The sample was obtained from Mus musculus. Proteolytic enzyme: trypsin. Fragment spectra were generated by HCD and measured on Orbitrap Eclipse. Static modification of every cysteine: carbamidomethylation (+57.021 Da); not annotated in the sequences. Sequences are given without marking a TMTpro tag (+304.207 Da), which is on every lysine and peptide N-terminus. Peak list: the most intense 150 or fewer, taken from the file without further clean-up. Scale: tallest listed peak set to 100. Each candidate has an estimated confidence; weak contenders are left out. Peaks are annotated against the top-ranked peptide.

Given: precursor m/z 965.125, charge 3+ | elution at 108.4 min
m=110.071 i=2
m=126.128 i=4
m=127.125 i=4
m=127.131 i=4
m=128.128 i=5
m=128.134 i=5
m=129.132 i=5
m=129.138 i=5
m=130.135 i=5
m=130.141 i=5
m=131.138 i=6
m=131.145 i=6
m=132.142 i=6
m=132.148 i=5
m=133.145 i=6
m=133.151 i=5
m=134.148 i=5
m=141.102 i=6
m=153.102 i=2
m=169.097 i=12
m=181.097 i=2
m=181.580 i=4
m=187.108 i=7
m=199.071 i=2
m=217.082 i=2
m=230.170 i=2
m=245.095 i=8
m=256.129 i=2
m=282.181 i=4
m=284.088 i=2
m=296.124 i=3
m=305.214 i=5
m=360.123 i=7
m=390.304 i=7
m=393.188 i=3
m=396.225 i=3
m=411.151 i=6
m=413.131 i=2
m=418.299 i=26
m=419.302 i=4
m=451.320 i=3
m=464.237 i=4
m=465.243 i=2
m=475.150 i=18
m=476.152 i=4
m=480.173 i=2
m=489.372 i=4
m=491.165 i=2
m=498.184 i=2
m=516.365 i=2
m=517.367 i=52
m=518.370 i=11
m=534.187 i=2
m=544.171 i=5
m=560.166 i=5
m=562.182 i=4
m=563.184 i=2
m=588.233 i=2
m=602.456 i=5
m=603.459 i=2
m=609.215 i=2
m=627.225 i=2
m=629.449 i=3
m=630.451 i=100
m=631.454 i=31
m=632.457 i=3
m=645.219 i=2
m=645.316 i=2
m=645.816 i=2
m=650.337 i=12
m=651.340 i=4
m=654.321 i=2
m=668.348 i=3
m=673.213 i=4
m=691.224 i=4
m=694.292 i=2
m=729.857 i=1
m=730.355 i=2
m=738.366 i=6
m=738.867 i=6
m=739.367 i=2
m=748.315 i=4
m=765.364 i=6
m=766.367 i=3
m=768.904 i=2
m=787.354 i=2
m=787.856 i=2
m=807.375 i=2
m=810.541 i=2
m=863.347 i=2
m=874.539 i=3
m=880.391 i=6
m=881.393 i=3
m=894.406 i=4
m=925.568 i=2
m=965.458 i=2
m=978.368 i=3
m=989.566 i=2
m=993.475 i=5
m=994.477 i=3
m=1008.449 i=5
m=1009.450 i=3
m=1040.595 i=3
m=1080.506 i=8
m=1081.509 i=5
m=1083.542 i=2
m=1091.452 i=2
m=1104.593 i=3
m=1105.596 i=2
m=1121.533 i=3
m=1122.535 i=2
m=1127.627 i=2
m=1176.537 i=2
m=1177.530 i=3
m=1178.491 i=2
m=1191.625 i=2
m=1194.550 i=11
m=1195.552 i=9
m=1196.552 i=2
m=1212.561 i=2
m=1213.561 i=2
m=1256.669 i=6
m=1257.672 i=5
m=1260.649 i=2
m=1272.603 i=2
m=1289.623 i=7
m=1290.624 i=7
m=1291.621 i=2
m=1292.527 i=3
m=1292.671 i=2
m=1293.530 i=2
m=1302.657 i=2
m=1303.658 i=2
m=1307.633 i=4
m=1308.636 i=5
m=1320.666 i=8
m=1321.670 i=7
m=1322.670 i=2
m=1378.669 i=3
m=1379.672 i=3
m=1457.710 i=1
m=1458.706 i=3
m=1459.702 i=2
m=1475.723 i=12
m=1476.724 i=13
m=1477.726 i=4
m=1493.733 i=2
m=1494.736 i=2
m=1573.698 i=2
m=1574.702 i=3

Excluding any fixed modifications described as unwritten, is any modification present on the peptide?
Yes, specifically oxidation on M5 and phosphorylation on S21.

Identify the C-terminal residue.
A = alanine.

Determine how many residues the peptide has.
23 residues in total.

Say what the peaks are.
y2 +PA at 187.11; y4 +HS(+79.97) at 491.17; y6 +TR at 748.32; y7 +D at 863.35; y8 +D at 978.37; y9 +L at 1091.45; y10 +S at 1178.49; y11 +N at 1292.53; y14 +PAL at 1573.70; y14++ at 787.35; b1 +L at 418.30; b2 +V at 517.37; b3 +L at 630.45; b5 +PM(+15.99) at 874.54; b6 +D at 989.57; b7 +D at 1104.59; b8 +S at 1191.63; b9 +E at 1320.67; y2-H2O at 169.10; y3-H3PO4 at 256.13; y4-H3PO4 at 393.19; y6-H3PO4 at 650.34; y7-H3PO4 at 765.36; y8-H3PO4 at 880.39; y9-H3PO4 at 993.48; y10-H3PO4 at 1080.51; y11-H3PO4 at 1194.55; y12-H3PO4 at 1307.63; y12-H3PO4++ at 654.32; y13-H3PO4 at 1378.67; y14-H3PO4 at 1475.72; y14-H3PO4++ at 738.37; b5-CH4SO at 810.54; b6-CH4SO at 925.57; b7-CH4SO at 1040.60; b8-CH4SO at 1127.63; b9-CH4SO at 1256.67; b9-H2O at 1302.66; a1 at 390.30; a2 at 489.37; a3 at 602.46; a9 at 1292.67; internal SE-H2O at 199.07; internal SE at 217.08; internal PM(+15.99) at 245.10; internal PAL at 282.18; internal PM(+15.99)D at 360.12; internal PALN at 396.23; internal PM(+15.99)DD at 475.15; internal PM(+15.99)DDS at 562.18; internal PM(+15.99)DDSE at 691.22; Imm-H at 110.07; whole tag at 305.21; reporter ion at 126.13; reporter ion at 127.13; reporter ion at 127.13; reporter ion at 128.13; reporter ion at 128.13; reporter ion at 129.13; reporter ion at 129.14; reporter ion at 130.14; reporter ion at 130.14; reporter ion at 131.14; reporter ion at 131.15; reporter ion at 132.14; reporter ion at 132.15; reporter ion at 133.15; reporter ion at 133.15; reporter ion at 134.15; b1 iso1 at 419.30; internal PM(+15.99)DD iso1 at 476.15; b2 iso1 at 518.37; internal PM(+15.99)DDS iso1 at 563.18; a3 iso1 at 603.46; b3 iso1 at 631.45; b3 iso2 at 632.46; y6-H3PO4 iso1 at 651.34; y14-H3PO4++ iso1 at 738.87; y14-H3PO4++ iso2 at 739.37; y7-H3PO4 iso1 at 766.37; y14++ iso1 at 787.86; y8-H3PO4 iso1 at 881.39; y9-H3PO4 iso1 at 994.48; y10-H3PO4 iso1 at 1081.51; b7 iso1 at 1105.60; y11-H3PO4 iso1 at 1195.55; y11-H3PO4 iso2 at 1196.55; b9-CH4SO iso1 at 1257.67; y11 iso1 at 1293.53; b9-H2O iso1 at 1303.66; y12-H3PO4 iso1 at 1308.64; b9 iso1 at 1321.67; b9 iso2 at 1322.67; y13-H3PO4 iso1 at 1379.67; y14-H3PO4 iso1 at 1476.72; y14-H3PO4 iso2 at 1477.73; y14 iso1 at 1574.70

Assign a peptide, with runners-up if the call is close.
LVLPM(+15.99)DDSEPALNSLDDTRHS(+79.97)PA - 0.98